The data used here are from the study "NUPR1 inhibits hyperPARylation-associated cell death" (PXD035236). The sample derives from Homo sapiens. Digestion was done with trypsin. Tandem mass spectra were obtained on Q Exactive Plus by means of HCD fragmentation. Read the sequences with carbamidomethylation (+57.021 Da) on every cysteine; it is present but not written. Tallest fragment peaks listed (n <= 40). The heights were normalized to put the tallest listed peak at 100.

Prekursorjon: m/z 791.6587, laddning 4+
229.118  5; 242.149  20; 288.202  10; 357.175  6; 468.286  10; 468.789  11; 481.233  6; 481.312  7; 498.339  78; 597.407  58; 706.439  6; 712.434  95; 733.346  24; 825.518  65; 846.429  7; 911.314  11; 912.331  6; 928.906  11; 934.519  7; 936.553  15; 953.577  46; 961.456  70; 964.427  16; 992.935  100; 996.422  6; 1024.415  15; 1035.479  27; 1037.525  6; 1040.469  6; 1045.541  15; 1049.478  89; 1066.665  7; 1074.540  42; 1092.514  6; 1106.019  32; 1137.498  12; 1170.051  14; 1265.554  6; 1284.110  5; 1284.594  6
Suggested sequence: RVSSSSELDLPSGDHCEAGLLQLDVPLLR
Probability correct: 99%
Lower-ranked matches: n/a
Calculated monoisotopic mass: 3162.5979 Da; Precursor error: +2.5 ppm; Explained intensity: 88%
Assigned peaks:
| m/z | ion |
|---|---|
| 229.118 | int LD |
| 242.149 | int LQ |
| 288.202 | y2 |
| 357.175 | int QLD |
| 468.286 | y8-H2O(2+) |
| 468.789 | y8-H2O(2+) iso1 |
| 481.233 | b9(2+) |
| 481.312 | y4-NH3 |
| 498.339 | y4 |
| 597.407 | y5 |
| 712.434 | y6 |
| 733.346 | b7 |
| 825.518 | y7 |
| 846.429 | b8 |
| 928.906 | b17(2+) |
| 936.553 | y8-NH3 |
| 953.577 | y8 |
| 961.456 | b9 |
| 964.427 | b18(2+) |
| 992.935 | b19(2+) |
| 1040.469 | b20-H2O(2+) |
| 1045.541 | y19(2+) |
| 1049.478 | b20(2+) |
| 1066.665 | y9 |
| 1074.540 | b10 |
| 1106.019 | b21(2+) |
| 1170.051 | b22(2+) |
| 1284.110 | b24(2+) |